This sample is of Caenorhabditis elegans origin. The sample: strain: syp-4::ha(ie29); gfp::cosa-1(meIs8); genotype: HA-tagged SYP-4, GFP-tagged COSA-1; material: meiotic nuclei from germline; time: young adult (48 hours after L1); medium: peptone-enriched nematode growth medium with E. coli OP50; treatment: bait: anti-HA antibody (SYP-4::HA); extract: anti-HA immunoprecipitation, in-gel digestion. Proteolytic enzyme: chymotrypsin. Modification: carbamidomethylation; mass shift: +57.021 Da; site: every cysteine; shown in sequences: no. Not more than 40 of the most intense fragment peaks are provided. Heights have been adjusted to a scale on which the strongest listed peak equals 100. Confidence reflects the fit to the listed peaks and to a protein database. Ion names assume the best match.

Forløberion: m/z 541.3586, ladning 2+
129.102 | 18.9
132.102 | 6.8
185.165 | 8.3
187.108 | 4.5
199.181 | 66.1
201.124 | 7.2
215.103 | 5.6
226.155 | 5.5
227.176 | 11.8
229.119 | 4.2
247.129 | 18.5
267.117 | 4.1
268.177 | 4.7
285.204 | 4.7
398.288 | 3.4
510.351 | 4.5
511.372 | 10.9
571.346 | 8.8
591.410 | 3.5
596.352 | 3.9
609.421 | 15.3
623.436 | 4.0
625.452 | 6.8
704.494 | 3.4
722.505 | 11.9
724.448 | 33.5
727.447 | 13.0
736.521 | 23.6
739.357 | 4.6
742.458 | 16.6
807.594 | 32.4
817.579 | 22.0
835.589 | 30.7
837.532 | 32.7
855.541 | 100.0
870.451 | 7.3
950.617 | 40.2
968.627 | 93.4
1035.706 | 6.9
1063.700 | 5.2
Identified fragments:
| m/z | ion |
|---|---|
| 855.541 | y7 |
| 968.627 | y8 |
| 199.181 | a2 |
| 950.617 | b8 |
| 837.532 | y7-18 |
| 807.594 | a7 |
| 835.589 | b7 |
| 736.521 | b6 |
| 817.579 | b7-18 |
| 247.129 | y2 |
| 727.447 | y6 |
| 227.176 | b2 |
| 511.372 | b4 |
| 571.346 | y5 |
| 132.102 | y1 |
| 215.103 | internal-VD |
| 226.155 | internal-PK |
| 285.204 | internal-KR |
| 187.108 | internal-VD-28 |
| 510.351 | internal-KRPK |
| 229.119 | y2-18 |
| 398.288 | internal-IKR |
Shortlist: {"IIKRPKVDL": "99%"}
Modified residues: none; Chemical formula: C50H92N14O12; Precursor error: +0.7 ppm; Backbone bonds with an ion: 7 of 8; From protein: Small ribosomal subunit protein eS1 (rps-3A, P48154); Observed mass: 1080.703 Da; Peptide ends: one end was not made by the enzyme